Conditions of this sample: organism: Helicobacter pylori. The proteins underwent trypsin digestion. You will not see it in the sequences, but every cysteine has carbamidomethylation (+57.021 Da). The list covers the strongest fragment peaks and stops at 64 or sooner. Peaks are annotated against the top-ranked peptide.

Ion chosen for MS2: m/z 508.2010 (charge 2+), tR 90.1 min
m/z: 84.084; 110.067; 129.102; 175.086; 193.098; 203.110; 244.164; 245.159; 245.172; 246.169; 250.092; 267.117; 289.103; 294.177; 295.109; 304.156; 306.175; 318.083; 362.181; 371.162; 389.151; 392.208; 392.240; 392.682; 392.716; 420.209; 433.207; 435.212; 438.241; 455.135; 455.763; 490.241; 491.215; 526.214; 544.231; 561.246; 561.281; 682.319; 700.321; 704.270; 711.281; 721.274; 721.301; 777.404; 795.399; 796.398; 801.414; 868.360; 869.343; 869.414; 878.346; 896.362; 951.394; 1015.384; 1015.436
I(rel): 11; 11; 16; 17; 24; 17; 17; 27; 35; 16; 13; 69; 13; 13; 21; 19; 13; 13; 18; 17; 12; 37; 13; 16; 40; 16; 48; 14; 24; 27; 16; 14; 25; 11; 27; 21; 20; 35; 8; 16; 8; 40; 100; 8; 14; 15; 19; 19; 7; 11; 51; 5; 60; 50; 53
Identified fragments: 721.30: y5 | 267.12: a2 | 433.21: y3 | 455.14: b3 | 544.23: y4-NH3 | 295.11: b2 | 304.16: y2 | 868.36: y6 | 704.27: y5-NH3
Best candidate: M(+15.99)FCQEER
Conf.: very high
Mods: oxidation on M1; Elemental formula: C40H62N12O15S2; Precursor mass error: -2.4 ppm; Backbone bonds with an ion: 5 of 6; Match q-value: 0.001; Source protein: 3,4-dihydroxy-2-butanone 4-phosphate synthase (ribB, O25484); Species: Helicobacter pylori; Stretches of unproven order: E6-R7